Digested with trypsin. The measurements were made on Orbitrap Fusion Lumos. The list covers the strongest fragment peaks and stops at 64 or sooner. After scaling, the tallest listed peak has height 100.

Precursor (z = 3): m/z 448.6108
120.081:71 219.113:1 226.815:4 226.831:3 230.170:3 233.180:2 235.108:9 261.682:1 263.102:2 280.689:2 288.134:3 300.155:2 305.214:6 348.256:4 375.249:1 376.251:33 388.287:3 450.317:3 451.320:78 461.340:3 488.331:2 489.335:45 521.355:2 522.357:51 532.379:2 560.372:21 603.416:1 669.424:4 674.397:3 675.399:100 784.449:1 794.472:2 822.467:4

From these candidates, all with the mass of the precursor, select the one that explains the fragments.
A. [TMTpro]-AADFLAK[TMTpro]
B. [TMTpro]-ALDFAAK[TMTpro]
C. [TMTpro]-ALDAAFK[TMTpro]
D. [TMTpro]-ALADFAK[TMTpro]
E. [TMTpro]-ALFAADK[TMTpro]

Option D, [TMTpro]-ALADFAK[TMTpro]. How many b and y ions match? 5 for A, 6 for B, 5 for C, 10 for D and 3 for E.

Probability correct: 98%
Peak labels: 120.081 imm. F | 219.113 internal FA | 235.108 internal DF-CO | 261.682 y2²⁺ | 263.102 internal DF | 300.155 internal LAD | 305.214 cleaved tag | 348.256 a1 | 376.251 b1 | 451.320 y1 | 461.340 a2 | 489.335 b2 | 522.357 y2 | 532.379 a3 | 560.372 b3 | 669.424 y3 | 675.399 b4 | 784.449 y4 | 794.472 a5 | 822.467 b5